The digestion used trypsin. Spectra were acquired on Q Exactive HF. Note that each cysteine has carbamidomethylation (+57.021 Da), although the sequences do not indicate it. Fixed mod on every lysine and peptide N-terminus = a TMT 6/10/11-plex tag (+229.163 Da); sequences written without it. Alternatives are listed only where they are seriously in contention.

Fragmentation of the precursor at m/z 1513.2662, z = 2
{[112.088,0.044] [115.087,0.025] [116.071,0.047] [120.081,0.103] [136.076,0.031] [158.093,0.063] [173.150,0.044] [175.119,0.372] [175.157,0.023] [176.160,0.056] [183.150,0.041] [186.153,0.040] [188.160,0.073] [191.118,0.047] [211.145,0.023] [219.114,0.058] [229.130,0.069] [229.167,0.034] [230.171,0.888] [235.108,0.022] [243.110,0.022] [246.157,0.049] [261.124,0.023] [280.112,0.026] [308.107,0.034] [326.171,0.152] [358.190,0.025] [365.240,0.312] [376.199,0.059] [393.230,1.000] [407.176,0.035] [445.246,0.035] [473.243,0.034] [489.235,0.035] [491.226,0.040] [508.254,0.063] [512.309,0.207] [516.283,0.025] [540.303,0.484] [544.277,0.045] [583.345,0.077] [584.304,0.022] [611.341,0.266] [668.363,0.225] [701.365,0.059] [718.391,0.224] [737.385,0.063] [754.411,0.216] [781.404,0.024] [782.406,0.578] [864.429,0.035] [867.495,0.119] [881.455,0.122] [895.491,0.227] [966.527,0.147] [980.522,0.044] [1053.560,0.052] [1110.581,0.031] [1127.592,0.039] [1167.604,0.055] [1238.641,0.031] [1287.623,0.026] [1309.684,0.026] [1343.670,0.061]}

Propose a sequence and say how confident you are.
  YFAGNLASGGAAGATSLCFVYPLDFAR [0.99]

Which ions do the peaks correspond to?
ion	m/z
y1	175.119
y2	246.157
y4	508.254
y6	718.391
y7	881.455
y8	980.522
y9	1127.592
y10	1287.623
b2	540.303
b3	611.341
b4	668.363
b5	782.406
b6	895.491
b7	966.527
b8	1053.560
b9	1110.581
b10	1167.604
b11	1238.641
b12	1309.684
y1-NH3	158.093
y2-NH3	229.130
y3-NH3	376.199
y4-NH3	491.226
y6-NH3	701.365
y7-NH3	864.429
a1	365.240
a2	512.309
a3	583.345
a5	754.411
a6	867.495
internal-PL-CO	183.150
internal-FA-CO	191.118
internal-PL	211.145
internal-FA	219.114
internal-AGN	243.110
internal-YP	261.124
internal-CF-CO	280.112
internal-CF	308.107
internal-PLD	326.171
internal-CFV	407.176
internal-PLDF	473.243
internal-YPLD	489.235
internal-PLDFA	544.277
imm(R-NH3)	112.088
imm(F)	120.081
imm(Y)	136.076
whole tag	230.171

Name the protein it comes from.
ADP/ATP translocase 1 (Slc25a4, P48962), residues 112 to 138; it is shared, with other genes numbering 1.

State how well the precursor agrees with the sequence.
Theory gives m/z 1513.2576; the error is then +5.7 ppm.